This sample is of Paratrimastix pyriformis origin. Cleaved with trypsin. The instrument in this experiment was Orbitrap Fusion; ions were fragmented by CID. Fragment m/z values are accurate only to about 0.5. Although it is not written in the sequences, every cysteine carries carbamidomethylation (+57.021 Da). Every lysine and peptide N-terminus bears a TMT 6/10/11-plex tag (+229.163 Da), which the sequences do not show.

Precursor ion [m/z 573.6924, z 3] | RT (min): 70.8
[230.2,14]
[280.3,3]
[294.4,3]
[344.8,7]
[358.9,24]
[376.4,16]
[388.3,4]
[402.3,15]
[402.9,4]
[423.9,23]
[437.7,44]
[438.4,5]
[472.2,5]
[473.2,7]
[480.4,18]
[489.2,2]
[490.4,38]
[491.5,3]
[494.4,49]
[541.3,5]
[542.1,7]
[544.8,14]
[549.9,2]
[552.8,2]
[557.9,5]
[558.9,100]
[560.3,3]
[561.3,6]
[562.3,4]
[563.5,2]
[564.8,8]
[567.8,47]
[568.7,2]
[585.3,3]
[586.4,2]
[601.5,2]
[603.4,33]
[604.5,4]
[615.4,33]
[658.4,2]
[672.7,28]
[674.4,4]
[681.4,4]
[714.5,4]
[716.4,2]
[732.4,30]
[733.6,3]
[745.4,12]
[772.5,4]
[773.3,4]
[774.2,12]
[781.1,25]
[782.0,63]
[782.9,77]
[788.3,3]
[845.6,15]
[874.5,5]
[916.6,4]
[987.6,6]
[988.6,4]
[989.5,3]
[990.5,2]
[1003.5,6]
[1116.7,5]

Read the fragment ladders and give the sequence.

The precursor ion at m/z 573.6924 carries charge 3+, so its neutral mass is 1718.055 Da.

y-ion ladder, read starting at the C-terminus, from H2O plus a proton (19.018):
y1 376.4: +357.4 = K(+229.16)
y2 490.4: +114.0 = N
y3 603.4: +113.0 = L/I
y4 732.4: +129.0 = E
y5 845.6: +113.2 = L/I
y6 916.6: +71.0 = A
y7 1003.5: +86.9 = S
From the end of the y ladder to the whole peptide (MH+): 715.6 = maybe E + K(+229.16), after taking off the terminal +229.16; order not shown

b series read N-terminus first; origin at a proton (1.007):
b2 716.4: +715.4 = maybe E + K(+229.16), after taking off the terminal +229.16; order not shown
b4 874.5: +158.1 = maybe A + S, or G + T; order not shown
b5 987.6: +113.1 = L/I
b6 1116.7: +129.1 = E
MH+ minus water minus the last b ion: 584.4 = an unresolved gap

Result: [715.4]SALELNK, incomplete where a mass is shown. L = Leu or Ile.

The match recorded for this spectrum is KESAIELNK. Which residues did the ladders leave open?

(tmt)-K(tmt)E accounts for the 715.4 gap (calc. 715.463).
Whole peptide: calculated 1718.055 Da, measured 1718.055.

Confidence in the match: 99%
Explained peaks: 376.4 -> y(1); 490.4 -> y(2); 603.4 -> y(3); 732.4 -> y(4); 845.6 -> y(5); 916.6 -> y(6); 1003.5 -> y(7); 716.4 -> b(2); 358.9 -> b(2)++; 402.3 -> b(3)++; 874.5 -> b(4); 437.7 -> b(4)++; 987.6 -> b(5); 494.4 -> b(5)++; 1116.7 -> b(6); 558.9 -> b(6)++; 615.4 -> b(7)++; 672.7 -> b(8)++; 567.8 -> p-H2O+++; 491.5 -> y(2) isotope; 604.5 -> y(3) isotope; 988.6 -> b(5) isotope